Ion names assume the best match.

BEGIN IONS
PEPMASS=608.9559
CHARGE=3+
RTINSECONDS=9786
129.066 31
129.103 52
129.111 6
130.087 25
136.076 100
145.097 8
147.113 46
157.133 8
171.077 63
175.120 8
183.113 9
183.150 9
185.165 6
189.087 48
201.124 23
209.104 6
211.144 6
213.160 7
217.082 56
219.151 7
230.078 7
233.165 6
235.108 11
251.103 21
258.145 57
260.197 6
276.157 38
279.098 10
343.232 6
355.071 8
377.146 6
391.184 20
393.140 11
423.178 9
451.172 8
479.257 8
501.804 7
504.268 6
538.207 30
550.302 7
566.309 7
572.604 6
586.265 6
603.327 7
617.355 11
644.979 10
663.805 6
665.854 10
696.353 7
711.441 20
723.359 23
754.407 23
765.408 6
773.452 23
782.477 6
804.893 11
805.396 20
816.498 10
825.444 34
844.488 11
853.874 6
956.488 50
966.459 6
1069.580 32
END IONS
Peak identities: 147.11 [y1 +K], 276.16 [y2 +E], 391.18 [y3 +N(deam)], 504.27 [y4 +I], 617.36 [y5 +L], 754.41 [y6 +H], 825.44 [y7 +A], 956.49 [y8 +M], 1069.58 [y9 +L], 665.85 [y11++ +NF], 723.36 [y12++ +D], 804.89 [y13++ +Y], 217.08 [b2 +TD], 129.10 [y1-H2O], 130.09 [y1-NH3], 258.15 [y2-H2O], 189.09 [a2], 209.10 [int(AH)], 230.08 [int(DN)], 251.10 [int(DY-CO)], 279.10 [int(DY)], 377.15 [int(DNF)], 393.14 [int(YDN)], 136.08 [immonium Y], 805.40 [y13++ M+1]
Match: TDYDNFLMAHLIN(deam)EK - 0.99
Elemental formula: C81H121N19O27S | Share of listed intensity explained: 63% | Measured neutral mass: 1823.846 Da | Order not shown by the fragments: T1-D2, N5-F6

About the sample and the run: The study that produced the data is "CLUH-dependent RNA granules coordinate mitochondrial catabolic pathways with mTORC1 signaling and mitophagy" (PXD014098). The sample analysed here came from Mus musculus. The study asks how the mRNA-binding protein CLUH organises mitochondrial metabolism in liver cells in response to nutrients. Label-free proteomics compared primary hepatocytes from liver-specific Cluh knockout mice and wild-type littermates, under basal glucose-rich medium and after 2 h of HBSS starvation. The sample was digested using trypsin. These are HCD spectra acquired on Q Exactive.